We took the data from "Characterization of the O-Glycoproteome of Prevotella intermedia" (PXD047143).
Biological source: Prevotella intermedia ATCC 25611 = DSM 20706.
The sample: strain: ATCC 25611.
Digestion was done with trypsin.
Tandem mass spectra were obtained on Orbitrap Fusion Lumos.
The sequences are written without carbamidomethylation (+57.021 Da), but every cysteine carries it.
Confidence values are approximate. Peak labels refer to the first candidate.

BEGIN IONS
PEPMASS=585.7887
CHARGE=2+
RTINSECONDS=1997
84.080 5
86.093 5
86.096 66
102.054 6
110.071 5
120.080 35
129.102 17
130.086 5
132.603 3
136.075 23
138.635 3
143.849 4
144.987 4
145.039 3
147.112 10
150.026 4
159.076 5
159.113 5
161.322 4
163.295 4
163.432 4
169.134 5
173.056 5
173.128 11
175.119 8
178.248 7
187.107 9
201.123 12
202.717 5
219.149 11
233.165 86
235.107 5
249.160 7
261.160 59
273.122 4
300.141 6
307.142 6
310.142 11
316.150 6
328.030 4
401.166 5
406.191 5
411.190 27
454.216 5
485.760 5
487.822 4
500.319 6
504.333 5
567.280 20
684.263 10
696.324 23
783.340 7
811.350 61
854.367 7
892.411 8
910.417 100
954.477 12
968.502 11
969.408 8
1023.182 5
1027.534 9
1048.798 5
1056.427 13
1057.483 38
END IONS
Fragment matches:
147.112 y1 +K
310.142 y2 +M(+31.99)
411.190 y3 +T
567.280 y5 +GV
696.324 y6 +E
811.350 y7 +D
910.417 y8 +V
1057.483 y9 +F
261.160 b2 +IF
129.102 y1-18
130.086 y1-17
892.411 y8-18
233.165 a2
173.128 int(VT-28)
201.123 int(VT)
401.166 int(VDEG)
84.080 imm. K-17
86.096 imm. L/I
102.054 imm. E
120.080 imm. F
Matches:
* IFVDEGVTM(+31.99)K (90%)
Chemical formula: C51H83N11O18S | Monoisotopic mass: 1169.5638 Da | Intensity explained: 68% | Bonds covered: 8 of 9 | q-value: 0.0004 | Protein's organism: Prevotella intermedia | Stretches of unproven order: G6-V7